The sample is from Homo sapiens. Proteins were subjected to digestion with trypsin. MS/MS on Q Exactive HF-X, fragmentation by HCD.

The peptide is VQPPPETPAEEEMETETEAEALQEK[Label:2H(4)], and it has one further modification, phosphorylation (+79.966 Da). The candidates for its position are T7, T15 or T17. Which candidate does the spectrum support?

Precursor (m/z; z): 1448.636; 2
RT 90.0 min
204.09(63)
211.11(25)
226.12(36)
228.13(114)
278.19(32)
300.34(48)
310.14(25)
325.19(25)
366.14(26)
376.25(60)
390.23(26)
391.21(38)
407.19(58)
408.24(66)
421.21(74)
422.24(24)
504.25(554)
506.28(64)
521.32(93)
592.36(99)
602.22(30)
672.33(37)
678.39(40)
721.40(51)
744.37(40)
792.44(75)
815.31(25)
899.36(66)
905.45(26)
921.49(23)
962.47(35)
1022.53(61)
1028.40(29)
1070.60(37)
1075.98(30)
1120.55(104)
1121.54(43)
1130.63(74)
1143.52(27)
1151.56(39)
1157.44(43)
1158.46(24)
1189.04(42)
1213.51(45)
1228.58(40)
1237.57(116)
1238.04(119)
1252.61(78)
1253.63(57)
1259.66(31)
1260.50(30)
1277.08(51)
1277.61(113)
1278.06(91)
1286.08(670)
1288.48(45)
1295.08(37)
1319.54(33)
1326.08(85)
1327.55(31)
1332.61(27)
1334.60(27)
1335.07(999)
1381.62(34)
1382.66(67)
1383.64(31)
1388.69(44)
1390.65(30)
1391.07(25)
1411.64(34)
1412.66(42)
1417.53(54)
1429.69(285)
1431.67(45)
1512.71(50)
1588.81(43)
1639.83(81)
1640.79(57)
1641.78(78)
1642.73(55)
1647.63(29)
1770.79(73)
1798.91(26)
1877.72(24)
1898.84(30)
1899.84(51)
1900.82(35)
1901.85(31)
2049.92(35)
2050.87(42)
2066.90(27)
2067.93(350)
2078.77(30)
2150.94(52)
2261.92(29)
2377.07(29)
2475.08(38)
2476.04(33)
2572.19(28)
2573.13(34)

The ion evidence from y11 at 1252.61, y15 at 1770.79 and y18 at 2067.93 matches a modified T7 and not a modification on T15. Take y11 at 1252.61, y15 at 1770.79 and y18 at 2067.93: this evidence fits T7 and not T17. The site is T7, that is, VQPPPET[Phospho]PAEEEMETETEAEALQEK[Label:2H(4)].

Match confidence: firm, 99%
Ions assigned:
211.11  b2-NH3
226.12  QP internal
228.13  b2
325.19  b3
390.23  y3-H2O
391.21  y3-NH3
408.24  y3
421.21  PPPE internal
422.24  b4
521.32  y4
592.36  y5
602.22  PPPET[Phospho] internal
721.40  y6
792.44  y7
921.49  y8
1022.53  y9
1075.98  y19-H3PO4²⁺
1151.56  y10
1189.04  y21-H3PO4²⁺
1237.57  y22-H3PO4²⁺
1252.61  y11
1286.08  y23-H3PO4²⁺
1326.08  y23-H2O²⁺
1335.07  y23²⁺
1512.71  y13
1770.79  y15
1899.84  y16
2049.92  y18-H2O
2050.87  y18-NH3
2067.93  y18
2150.94  y19-H3PO4
2377.07  y21-H3PO4